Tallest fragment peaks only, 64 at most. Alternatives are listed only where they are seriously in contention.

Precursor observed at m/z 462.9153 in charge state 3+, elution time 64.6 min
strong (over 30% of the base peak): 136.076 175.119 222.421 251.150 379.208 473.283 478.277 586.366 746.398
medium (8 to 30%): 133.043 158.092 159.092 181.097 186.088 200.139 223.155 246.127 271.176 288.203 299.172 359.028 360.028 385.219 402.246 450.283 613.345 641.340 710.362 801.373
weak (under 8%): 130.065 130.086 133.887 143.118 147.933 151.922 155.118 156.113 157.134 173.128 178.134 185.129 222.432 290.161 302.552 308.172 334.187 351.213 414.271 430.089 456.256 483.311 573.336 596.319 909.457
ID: HLGAVYC(+57.02)IANIR
Certainty: 0.99
Next best: none in contention
Molecular formula: C61H99N19O16S | Theoretical neutral mass: 1385.7238 Da | Cleavages seen: 10 of 11 | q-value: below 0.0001 | Source protein: Prolyl endopeptidase (KK1_011994, A0A151TFA2) | Position in protein: 508-519 | Organism: Cajanus cajan | Order not fixed by the main ion series: H1-L2
Fragment annotation: [(133.043, "imm. C(cam)"), (136.076, "imm. Y"), (157.134, "int IA-CO"), (158.092, "y1-NH3"), (175.119, "y1"), (185.129, "int IA"), (186.088, "int AN"), (223.155, "a2"), (251.150, "b2"), (271.176, "y2-NH3"), (288.203, "y2"), (290.161, "b3-H2O"), (299.172, "int IAN"), (308.172, "b3"), (351.213, "a4"), (379.208, "b4"), (385.219, "y3-NH3"), (402.246, "y3"), (450.283, "a5"), (456.256, "y4-NH3"), (473.283, "y4"), (478.277, "b5"), (586.366, "y5"), (613.345, "a6"), (641.340, "b6"), (746.398, "y6"), (801.373, "b7"), (909.457, "y7")]

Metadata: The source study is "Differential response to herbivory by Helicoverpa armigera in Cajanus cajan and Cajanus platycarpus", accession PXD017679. Species: Cajanus cajan. Experimental condition: material: leaf. The sample was digested using trypsin. Instrument | Q Exactive HF.